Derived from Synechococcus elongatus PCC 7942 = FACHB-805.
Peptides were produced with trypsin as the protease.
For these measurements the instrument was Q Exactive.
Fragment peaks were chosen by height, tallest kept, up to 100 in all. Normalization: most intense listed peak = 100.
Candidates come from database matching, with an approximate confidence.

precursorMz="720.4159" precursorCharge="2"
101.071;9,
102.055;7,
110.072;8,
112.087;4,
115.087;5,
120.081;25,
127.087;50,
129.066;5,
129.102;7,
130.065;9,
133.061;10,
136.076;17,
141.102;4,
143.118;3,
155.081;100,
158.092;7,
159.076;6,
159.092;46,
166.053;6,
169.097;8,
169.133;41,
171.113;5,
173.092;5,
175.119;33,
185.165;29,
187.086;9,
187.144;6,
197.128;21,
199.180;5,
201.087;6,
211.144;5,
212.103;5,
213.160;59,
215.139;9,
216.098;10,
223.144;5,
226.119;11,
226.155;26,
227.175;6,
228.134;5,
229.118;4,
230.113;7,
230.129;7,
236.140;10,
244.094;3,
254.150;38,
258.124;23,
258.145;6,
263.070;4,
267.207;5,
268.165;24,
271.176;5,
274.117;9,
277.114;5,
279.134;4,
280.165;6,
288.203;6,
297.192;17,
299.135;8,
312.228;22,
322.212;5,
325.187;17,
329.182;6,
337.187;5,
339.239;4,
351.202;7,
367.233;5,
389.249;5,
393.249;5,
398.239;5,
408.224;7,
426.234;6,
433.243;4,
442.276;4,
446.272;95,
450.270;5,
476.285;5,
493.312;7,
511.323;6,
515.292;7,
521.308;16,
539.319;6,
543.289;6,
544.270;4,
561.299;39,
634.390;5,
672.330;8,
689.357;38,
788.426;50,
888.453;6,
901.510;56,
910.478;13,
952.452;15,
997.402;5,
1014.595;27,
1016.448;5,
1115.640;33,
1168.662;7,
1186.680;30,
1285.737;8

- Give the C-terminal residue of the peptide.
  Arginine, i.e. R.

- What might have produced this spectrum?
  GPVATLLVQN[Deamidated]GTLR
Certainty: almost certain, 99%

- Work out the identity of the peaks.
  y1 at 175.119 | y2 at 288.203 | y3 at 389.249 | y4 at 446.272 | y5 at 561.299 | y6 at 689.357 | y7 at 788.426 | y8 at 901.510 | y9 at 1014.595 | y10 at 1115.640 | y11 at 1186.680 | y12 at 1285.737 | b2 at 155.081 | b3 at 254.150 | b4 at 325.187 | b5 at 426.234 | b6 at 539.319 | y1-17 at 158.092 | y2-17 at 271.176 | y5-18 at 543.289 | y5-17 at 544.270 | y6-17 at 672.330 | y11-18 at 1168.662 | b3-18 at 236.140 | b5-18 at 408.224 | b6-18 at 521.308 | b7-18 at 634.390 | a2 at 127.087 | a3 at 226.155 | a4 at 297.192 | a5 at 398.239 | a6 at 511.323 | internal-VA-28 at 143.118 | internal-GT at 159.076 | internal-PV-28 at 169.133 | internal-VA at 171.113 | internal-AT at 173.092 | internal-LV-28 at 185.165 | internal-TL-28 at 187.144 | internal-PV at 197.128 | internal-LL-28 at 199.180 | internal-LV at 213.160 | internal-TL at 215.139 | internal-QN[Deamidated]-28 at 216.098 | internal-LL at 227.175 | internal-VQ at 228.134 | internal-QN[Deamidated] at 244.094 | internal-PVA at 268.165 | imm Q at 101.071 | imm R-17 at 112.087

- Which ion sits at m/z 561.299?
  m/z 561.299: y5, the last 5 residues (NGTLR), charge 1+.

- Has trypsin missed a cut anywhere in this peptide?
  No site was missed.